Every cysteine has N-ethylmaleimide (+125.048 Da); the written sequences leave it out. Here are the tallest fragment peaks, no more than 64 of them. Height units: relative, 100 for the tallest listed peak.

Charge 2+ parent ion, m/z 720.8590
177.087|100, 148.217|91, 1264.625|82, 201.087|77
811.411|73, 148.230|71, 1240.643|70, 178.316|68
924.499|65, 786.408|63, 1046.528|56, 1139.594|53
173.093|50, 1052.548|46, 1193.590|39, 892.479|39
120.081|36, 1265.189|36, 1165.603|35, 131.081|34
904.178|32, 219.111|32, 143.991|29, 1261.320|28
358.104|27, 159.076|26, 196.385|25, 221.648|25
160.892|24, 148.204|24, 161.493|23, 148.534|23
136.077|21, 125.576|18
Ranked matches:
1. AETSQIRPYFASA, probability 99%
PTMs: none
Calculated monoisotopic mass: 1439.7045 Da
Error: -0.7 ppm
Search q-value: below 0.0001
Observed mass: 1439.703 Da
Cleavage: one end was not made by the enzyme
Identified fragments: 177.087 [y2], 811.411 [y7], 924.499 [y8], 1052.548 [y9], 1139.594 [y10], 1240.643 [y11], 201.087 [b2], 786.408 [b7], 1046.528 [b9], 1193.590 [b10], 1264.625 [b11], 159.076 [y2-H2O], 173.093 [a2], 1165.603 [a10], 219.111 [internal-FA], 120.081 [imm F], 136.077 [imm Y]

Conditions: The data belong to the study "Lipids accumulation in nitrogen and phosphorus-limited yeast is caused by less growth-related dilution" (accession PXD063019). Species in the dataset: Yarrowia lipolytica and Rhodotorula toruloides. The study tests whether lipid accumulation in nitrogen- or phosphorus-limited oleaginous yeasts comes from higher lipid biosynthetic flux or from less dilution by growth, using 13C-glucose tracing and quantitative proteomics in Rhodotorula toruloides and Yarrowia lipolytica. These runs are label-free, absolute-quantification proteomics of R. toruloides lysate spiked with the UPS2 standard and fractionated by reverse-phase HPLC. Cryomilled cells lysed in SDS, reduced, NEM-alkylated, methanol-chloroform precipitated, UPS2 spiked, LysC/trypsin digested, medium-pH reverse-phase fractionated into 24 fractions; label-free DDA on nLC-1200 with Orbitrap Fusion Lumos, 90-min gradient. Sample conditions: strain: IFO0880; material: cells; method: label-free data-dependent acquisition, Orbitrap Fusion Lumos. Digestion was done with trypsin. The peptide ions were fragmented by HCD.